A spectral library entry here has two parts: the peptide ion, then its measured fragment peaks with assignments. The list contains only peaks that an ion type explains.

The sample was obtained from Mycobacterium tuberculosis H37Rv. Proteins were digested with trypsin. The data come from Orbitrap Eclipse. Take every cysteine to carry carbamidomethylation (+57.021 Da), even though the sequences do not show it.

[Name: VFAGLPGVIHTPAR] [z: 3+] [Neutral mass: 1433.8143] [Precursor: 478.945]
M/Z;Height;Ion
110.071;19;immonium H
120.080;100;immonium F
175.118;20;y_1
219.149;18;a_2
242.150;11;internal-AGL
254.151;9;internal-PGV
343.207;10;y_3
444.252;9;y_4
465.269;11;y_9-H2O^2
474.276;47;y_9^2
559.320;7;y_11^2
581.314;20;y_5
694.403;13;y_6
947.544;23;y_9
END
Probability: 98%

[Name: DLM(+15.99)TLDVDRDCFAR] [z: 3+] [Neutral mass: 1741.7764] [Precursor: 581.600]
M/Z;Height;Ion
120.081;9;immonium F
175.119;18;y_1
201.123;92;a_2
229.118;9;b_2
376.158;10;b_3
412.696;22;y_6^2
519.744;47;y_8^2
553.256;14;y_4
577.260;45;y_9^2
633.800;30;y_10^2
675.317;13;y_11-H2O^2
684.324;100;y_11^2
725.842;73;y_12-CH4SO^2
748.836;12;y_12-H2O^2
757.843;40;y_12^2
758.343;42;y_12^2 iso1
1136.481;6;y_9-NH3
END
Probability: 99%

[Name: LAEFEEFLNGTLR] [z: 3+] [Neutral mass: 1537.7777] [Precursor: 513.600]
M/Z;Height;Ion
120.081;62;immonium F
157.133;31;a_2
175.118;19;y_1
185.128;22;b_2
201.088;11;internal-AE
249.125;12;internal-EF-CO
271.177;8;y_2-NH3
277.119;20;internal-EF
288.201;12;y_2
314.171;11;b_3
348.157;12;internal-AEF
388.151;8;internal-EFE-H2O
406.162;18;internal-EFE
446.273;49;y_4
543.292;27;y_5-NH3
560.317;100;y_5
572.273;8;b_5-H2O
590.279;10;b_5
656.373;17;y_6-NH3
673.401;29;y_6
719.330;10;b_6
866.404;9;b_7
END
Probability: 99%

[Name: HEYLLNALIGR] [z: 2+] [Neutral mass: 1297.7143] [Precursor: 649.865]
M/Z;Height;Ion
110.071;38;immonium H
136.076;4;immonium Y
143.118;2;internal-IG-CO
171.111;2;internal-IG
175.119;11;y_1
232.141;5;y_2
239.114;21;a_2
249.098;17;b_2-H2O
267.109;51;b_2
345.224;4;y_3
412.163;14;b_3-H2O
430.173;16;b_3
458.309;3;y_4
515.261;3;a_4
529.349;4;y_5
543.256;11;b_4
628.345;2;a_5
640.859;6;prec-H2O^2
643.390;19;y_6
656.344;5;b_5
756.473;28;y_7
841.420;2;b_7
869.558;27;y_8
1032.620;100;y_9
1161.663;47;y_10
END
Probability: 99%